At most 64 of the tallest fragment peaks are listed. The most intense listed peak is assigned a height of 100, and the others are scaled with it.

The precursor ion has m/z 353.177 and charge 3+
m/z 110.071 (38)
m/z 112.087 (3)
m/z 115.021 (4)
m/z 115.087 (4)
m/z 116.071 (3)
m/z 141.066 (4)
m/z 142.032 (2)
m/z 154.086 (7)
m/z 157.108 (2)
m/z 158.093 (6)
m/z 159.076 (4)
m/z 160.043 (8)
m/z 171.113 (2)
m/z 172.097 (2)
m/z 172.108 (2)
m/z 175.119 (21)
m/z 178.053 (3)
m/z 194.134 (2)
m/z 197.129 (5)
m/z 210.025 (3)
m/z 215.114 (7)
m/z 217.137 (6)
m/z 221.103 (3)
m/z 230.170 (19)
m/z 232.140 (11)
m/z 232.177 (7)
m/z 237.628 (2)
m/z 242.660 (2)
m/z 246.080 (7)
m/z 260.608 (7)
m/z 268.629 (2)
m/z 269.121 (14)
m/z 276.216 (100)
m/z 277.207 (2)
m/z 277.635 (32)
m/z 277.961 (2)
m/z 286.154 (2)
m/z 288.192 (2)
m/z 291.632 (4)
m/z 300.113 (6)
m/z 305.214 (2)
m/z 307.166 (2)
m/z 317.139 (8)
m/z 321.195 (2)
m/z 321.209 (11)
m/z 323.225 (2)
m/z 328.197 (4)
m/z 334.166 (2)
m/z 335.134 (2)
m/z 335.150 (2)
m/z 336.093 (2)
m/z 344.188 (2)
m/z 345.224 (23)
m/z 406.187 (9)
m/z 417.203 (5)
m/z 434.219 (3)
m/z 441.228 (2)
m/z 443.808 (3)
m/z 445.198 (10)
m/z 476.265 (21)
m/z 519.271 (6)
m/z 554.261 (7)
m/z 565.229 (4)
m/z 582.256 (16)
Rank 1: C(cam)RQHMIGR - very strong
Calculated mass: 1056.5069 Da | Explained intensity: 39% | Cleavages seen: 6 of 7 | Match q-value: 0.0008 | Source protein: Laminin subunit beta-2 (Lamb2, Q61292) | Residues: 546-553 | Order not shown by the fragments: C1-R2
Identified fragments: H immonium 110.071, R-NH3 immonium 112.087, y1-H2O 157.108, y1-NH3 158.093, y1 175.119, y2-NH3 215.114, y2 232.140, b4(2+) 291.632, b2-NH3 300.113, y5(2+) 307.166, b2 317.139, y3-NH3 328.197, y3 345.224, a3 417.203, b3 445.198, y4 476.265, a4 554.261, b4-NH3 565.229, b4 582.256

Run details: The study covers Acyrthosiphon pisum and Mus musculus. Sample conditions: material: tissue membrane protein fraction (pooled TMT mix of six tissues); tmt channels: kidney, heart, brain, liver, brown adipose tissue, white adipose tissue (2 replicates each), tissue mixture; extract: SDC-ACE enriched de-palmitoylated peptides; method: TMTpro labelling, high pH RP fractionation, Orbitrap Exploris 480, HCD; fraction: high pH fraction 04. The proteins underwent trypsin digestion. Which fragmentation method? HCD.